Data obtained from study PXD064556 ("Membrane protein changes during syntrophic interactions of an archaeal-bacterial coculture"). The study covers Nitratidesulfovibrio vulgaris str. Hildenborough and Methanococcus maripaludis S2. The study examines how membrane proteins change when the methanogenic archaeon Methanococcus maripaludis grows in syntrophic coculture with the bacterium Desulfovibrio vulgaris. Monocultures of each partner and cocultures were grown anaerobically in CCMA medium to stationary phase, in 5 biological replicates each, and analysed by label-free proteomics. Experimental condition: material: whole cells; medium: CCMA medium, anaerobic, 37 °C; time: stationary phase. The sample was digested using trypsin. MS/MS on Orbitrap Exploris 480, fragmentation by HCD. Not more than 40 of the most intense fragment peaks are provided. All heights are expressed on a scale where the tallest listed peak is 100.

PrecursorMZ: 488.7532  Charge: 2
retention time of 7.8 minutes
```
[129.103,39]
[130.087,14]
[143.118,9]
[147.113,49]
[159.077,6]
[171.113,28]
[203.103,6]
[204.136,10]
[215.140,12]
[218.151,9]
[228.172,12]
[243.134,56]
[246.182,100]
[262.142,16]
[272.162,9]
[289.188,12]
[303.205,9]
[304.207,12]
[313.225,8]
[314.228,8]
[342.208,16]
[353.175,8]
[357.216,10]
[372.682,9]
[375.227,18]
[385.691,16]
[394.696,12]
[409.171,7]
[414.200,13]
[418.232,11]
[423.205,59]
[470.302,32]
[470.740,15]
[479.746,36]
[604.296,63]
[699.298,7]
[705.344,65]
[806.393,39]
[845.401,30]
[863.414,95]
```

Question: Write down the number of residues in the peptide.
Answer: Number of residues: 10.

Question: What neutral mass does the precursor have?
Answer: The value is 975.492 Da, the product of (m/z − 1.00728) and 2.

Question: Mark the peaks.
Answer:
147.113: y_1
218.151: y_2
289.188: y_3
418.232: y_4
604.296: y_6
705.344: y_7
353.175: y_7^2
806.393: y_8
863.414: y_9
171.113: b_2
272.162: b_3
129.103: y_1-H2O
130.087: y_1-NH3
394.696: y_8-H2O^2
845.401: y_9-H2O
423.205: y_9-H2O^2
143.118: a_2
479.746: p-H2O^2
159.077: internal GT
203.103: internal TT

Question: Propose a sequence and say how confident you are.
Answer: LGTTGEEAAK [almost certain, 99%]

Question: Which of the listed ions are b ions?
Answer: b2 and b3.

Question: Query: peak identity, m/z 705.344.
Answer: The ion observed at m/z 705.344 is y_7. It represents the last 7 residues (TGEEAAK), charge 1+.

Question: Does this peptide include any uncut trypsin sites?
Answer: Zero missed sites.

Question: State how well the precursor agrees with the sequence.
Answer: Error +4.7 ppm vs. calculated m/z 488.7509.